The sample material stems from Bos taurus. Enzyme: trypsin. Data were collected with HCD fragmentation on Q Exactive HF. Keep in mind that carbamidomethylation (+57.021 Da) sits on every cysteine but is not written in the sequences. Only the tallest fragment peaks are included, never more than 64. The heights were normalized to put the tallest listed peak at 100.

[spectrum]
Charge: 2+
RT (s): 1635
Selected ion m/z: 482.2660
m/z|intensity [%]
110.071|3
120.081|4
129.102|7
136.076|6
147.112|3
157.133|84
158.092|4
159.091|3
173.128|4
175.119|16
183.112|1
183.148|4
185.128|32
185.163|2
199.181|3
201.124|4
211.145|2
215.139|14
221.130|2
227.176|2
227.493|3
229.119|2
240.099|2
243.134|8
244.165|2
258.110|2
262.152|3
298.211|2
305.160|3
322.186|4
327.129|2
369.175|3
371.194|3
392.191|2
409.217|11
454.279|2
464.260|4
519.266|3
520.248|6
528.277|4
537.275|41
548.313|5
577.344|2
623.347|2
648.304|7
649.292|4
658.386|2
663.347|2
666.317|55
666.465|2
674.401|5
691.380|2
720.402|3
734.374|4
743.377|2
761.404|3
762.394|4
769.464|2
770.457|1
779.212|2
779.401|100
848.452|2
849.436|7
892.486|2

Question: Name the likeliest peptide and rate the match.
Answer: AILEQSFR - very strong, 99%

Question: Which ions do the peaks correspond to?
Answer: 779.401 [y6], 157.133 [a2], 666.317 [y5], 537.275 [y4], 185.128 [b2], 175.119 [y1], 215.139 [internal-LE-CO], 409.217 [y3], 243.134 [internal-LE], 648.304 [y5-H2O], 520.248 [y4-NH3], 120.081 [immonium F], 649.292 [y5-NH3], 322.186 [y2], 158.092 [y1-NH3], 519.266 [y4-H2O], 199.181 [internal-IL-CO], 305.160 [y2-NH3], 371.194 [internal-LEQ], 298.211 [b3], 392.191 [y3-NH3], 892.486 [y7], 227.176 [internal-IL], 258.110 [internal-EQ], 240.099 [internal-EQ-H2O]

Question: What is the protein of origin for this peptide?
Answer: Tripartite motif-containing protein 29 (TRIM29, A0A3Q1MGC2), residues 308 to 315; number of other genes with the same peptide: 1.